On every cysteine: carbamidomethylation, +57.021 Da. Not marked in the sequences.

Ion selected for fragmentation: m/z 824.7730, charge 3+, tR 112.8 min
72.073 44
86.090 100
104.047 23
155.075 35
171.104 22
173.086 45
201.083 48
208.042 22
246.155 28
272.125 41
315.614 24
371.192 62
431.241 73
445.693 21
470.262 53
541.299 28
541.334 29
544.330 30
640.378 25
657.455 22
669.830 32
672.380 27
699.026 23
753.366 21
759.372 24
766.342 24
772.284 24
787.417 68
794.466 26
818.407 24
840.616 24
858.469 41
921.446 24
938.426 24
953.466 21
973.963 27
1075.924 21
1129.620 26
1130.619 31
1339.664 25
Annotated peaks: 246.155 (y2 +AR), 431.241 (y4 +GQ), 544.330 (y5 +L), 672.380 (y6 +Q), 787.417 (y7 +D), 201.083 (b2 +AE), 272.125 (b3 +A), 371.192 (b4 +V), 470.262 (b5 +V), 640.378 (b7 +VA)
Peptide: AEAVVVATAMGTELGTIADQLGQAR
Posterior probability: 90%
Mods: none; Molecular formula: C104H178N30O37S; Calculated mass: 2471.2690 Da; Precursor mass error: +11.4 ppm; Bond coverage: 10 of 24; Measured neutral mass: 2471.297 Da; Order not shown by the fragments: A1-E2, V6-A7, T8-A18, G22-Q23, A24-R25

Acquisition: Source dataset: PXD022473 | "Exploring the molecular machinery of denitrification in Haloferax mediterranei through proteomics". The sample material stems from Haloferax mediterranei ATCC 33500. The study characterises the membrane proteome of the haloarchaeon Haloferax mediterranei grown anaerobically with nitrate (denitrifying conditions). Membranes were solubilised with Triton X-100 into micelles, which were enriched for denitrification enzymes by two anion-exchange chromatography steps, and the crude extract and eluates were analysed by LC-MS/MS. Experimental condition: strain: R-4 (ATCC 33500); material: membrane fraction (detergent micelles); genotype: wild type; treatment: anaerobic with 50 mM nitrate (denitrifying); time: 6 days anaerobic incubation; medium: 20% salt water with 0.5% yeast extract; extract: Triton X-100 solubilised membrane proteins; method: reversed-phase peptide LC, positive ESI QTOF, Auto MS/MS. The proteins underwent trypsin digestion. Fragmentation was done with CID.